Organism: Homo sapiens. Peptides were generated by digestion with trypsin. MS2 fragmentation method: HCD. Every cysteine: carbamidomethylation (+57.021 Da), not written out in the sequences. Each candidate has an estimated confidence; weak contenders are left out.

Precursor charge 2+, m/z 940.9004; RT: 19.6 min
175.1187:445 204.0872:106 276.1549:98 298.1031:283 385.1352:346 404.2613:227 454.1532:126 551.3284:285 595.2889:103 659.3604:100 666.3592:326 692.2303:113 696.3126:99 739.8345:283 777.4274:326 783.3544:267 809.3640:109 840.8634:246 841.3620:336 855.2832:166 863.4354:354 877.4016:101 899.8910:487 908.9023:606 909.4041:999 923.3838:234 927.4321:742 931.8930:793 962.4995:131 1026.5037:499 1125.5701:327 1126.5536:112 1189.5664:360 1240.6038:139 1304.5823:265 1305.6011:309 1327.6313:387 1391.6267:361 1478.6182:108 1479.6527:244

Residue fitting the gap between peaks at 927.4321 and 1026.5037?
It works out to 99.0716, which fits valine (V) (residue mass 99.0684).

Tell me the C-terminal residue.
Arginine, written R.

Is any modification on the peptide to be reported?
Yes - oxidation on M11.

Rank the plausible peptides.
EADSSSDYVNM[Oxidation]DFTKR (confident, 99%)

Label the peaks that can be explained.
175.1187,y1 +R
404.2613,y3 +TK
551.3284,y4 +F
666.3592,y5 +D
927.4321,y7 +NM[Oxidation]
1026.5037,y8 +V
1189.5664,y9 +Y
595.2889,y9++
1304.5823,y10 +D
1391.6267,y11 +S
696.3126,y11++
739.8345,y12++ +S
783.3544,y13++ +S
840.8634,y14++ +D
692.2303,b7
863.4354,y7-CH4SO
962.4995,y8-CH4SO
1125.5701,y9-CH4SO
1327.6313,y11-CH4SO
298.1031,b3-H2O
385.1352,b4-H2O
908.9023,precursor-CH4SO++
931.8930,precursor-H2O++
841.3620,y14++ isotope
909.4041,precursor-CH4SO++ isotope

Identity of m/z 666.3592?
m/z 666.3592 = y5; the last 5 residues (DFTKR), charge 1+.